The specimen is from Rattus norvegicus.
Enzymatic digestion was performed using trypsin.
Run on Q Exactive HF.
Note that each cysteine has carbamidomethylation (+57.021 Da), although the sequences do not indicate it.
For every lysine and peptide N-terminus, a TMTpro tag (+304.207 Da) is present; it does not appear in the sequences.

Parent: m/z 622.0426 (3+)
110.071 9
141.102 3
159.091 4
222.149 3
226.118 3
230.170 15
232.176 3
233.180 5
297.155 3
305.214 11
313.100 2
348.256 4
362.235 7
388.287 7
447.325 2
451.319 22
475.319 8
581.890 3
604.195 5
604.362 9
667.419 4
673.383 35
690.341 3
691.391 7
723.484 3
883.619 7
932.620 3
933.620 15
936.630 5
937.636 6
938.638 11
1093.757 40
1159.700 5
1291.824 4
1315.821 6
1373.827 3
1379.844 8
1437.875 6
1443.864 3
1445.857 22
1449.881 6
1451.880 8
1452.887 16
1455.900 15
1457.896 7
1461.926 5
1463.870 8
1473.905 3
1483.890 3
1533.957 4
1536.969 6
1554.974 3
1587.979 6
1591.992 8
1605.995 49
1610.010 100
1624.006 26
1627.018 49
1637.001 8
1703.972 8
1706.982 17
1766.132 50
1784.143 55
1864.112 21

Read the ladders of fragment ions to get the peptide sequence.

Precursor m/z 622.0426, charge 3+, neutral mass 1863.106 Da.

y ladder (C-terminus first), start = water + proton (19.018):
y1 451.319: +432.301 = K(+304.21)
y2 883.619: +432.300 = K(+304.21)
y4 1093.757: +210.138 = a gap, perhaps L/I + P
From the final y ion to the whole peptide (MH+): 770.36 = a gap, left open

Here is the b series, read from the N-terminus and starting from a proton (1.007):
b1 362.235: +361.228 = G with the terminal +304.21
b2 475.319: +113.084 = L/I
b3 604.362: +129.043 = E

Across the two ladders, b 604.362 to the complement of y 1093.757: 167.00 = S(+79.97)

The steps fix GLES[+79.9663][210.138 Da]KK, where a mass stands for residues that they leave open. L = Leu or Ile.

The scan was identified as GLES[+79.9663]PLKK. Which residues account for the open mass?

210.138 Da is PL, whose residues add up to 210.137.
Calculated mass 1863.105 Da; observed 1863.106 Da.

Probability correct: 99%
Labelled peaks: 305.214 [intact tag], 362.235 [b1], 447.325 [a2], 451.319 [y1], 475.319 [b2], 581.890 [y5-H3PO4^2], 604.362 [b3], 673.383 [b4-H3PO4], 883.619 [y2], 1093.757 [y4], 1291.824 [y6-H3PO4], 1315.821 [b7-H3PO4], 1864.112 [parent]